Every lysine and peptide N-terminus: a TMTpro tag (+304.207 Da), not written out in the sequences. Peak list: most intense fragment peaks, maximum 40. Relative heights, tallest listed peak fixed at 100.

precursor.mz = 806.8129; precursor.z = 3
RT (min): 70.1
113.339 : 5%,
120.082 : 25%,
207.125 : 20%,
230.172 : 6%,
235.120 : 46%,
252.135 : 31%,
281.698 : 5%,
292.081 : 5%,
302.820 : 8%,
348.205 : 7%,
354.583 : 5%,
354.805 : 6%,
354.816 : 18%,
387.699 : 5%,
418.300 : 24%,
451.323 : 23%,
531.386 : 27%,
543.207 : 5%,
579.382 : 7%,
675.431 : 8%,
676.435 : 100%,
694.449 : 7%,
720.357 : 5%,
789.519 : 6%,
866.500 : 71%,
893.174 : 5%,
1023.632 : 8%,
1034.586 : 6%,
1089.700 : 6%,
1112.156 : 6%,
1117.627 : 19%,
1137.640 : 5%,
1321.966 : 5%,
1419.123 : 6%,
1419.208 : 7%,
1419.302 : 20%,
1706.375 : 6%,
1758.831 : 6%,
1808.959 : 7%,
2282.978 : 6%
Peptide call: IIYGDPATFLPHLPQK
Chance of being right: 99%
Mods: only the fixed ones; Mass error: +8.3 ppm; Backbone bonds with an ion: 10 of 15; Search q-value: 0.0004; Observed mass: 2417.417 Da; Residues the ladder does not order: G4-D5, P6-A7, T8-L10, P11-H12
Ion assignments: 451.32 [y(1)], 579.38 [y(2)], 676.44 [y(3)], 789.52 [y(4)], 1023.63 [y(6)], 418.30 [b(1)], 531.39 [b(2)], 694.45 [b(3)], 866.50 [b(5)], 1034.59 [b(7)], 1117.63 [b(8)-H2O], 207.13 [internal PH-CO], 235.12 [internal PH], 348.21 [internal LPH], 120.08 [Imm-F]

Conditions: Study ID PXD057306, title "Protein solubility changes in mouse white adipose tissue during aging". Sample species: Mus musculus. Recorded for this sample: run type: fraction series; material: white adipose tissue; fraction: basic pH reverse phase fraction 12. Digestion: trypsin. Instrument: Q Exactive HF; fragmentation: HCD.